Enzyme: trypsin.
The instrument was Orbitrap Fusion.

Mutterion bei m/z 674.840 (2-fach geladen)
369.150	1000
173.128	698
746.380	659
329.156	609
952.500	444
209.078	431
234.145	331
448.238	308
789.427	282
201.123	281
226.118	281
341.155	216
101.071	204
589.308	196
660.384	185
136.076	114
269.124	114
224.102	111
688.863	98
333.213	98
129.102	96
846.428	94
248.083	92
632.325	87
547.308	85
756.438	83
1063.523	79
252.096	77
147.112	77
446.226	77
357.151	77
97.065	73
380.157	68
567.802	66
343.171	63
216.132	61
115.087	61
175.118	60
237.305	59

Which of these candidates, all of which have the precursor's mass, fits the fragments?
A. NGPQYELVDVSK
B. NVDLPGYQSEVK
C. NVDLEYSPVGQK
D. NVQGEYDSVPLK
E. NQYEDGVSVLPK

A, which is NGPQYELVDVSK. Matched b and y fragment ions: 10 for A, 1 for B, 1 for C, 1 for D and 1 for E.

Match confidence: 99%
Identified fragments:
101.071,immonium Q
129.102,y1-H2O
136.076,immonium Y
147.112,y1
216.132,y2-H2O
234.145,y2
252.096,b3-NH3
269.124,b3
333.213,y3
380.157,b4-NH3
448.238,y4
547.308,y5
589.308,y10++
660.384,y6
789.427,y7
952.500,y8
1063.523,y9-NH3